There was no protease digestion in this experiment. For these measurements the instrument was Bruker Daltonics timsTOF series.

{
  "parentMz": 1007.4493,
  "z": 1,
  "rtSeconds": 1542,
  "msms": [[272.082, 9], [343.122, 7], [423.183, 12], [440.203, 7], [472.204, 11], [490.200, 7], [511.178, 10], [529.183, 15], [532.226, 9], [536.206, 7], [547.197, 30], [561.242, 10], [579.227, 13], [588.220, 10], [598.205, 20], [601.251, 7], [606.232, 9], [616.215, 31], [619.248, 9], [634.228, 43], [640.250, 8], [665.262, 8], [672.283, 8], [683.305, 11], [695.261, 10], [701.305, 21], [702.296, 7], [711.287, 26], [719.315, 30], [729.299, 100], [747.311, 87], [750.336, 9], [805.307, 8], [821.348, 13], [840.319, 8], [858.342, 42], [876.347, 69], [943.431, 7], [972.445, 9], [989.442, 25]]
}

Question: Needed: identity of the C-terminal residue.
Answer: L/I (leucine or isoleucine).

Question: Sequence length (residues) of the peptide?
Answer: 10 residues in total.

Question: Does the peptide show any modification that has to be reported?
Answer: No modification to report.

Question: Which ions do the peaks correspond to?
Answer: 547.197: b(6), 634.228: b(7) +S, 747.311: b(8) +I, 876.347: b(9) +E, 529.183: b(6)-H2O, 616.215: b(7)-H2O, 729.299: b(8)-H2O, 858.342: b(9)-H2O, 606.232: a(7), 719.315: a(8), 989.442: prec-H2O

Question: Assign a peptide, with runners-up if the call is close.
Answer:
1) GEASSDSIEL, probability 0.99

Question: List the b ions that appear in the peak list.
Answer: b6, b7, b8 and b9.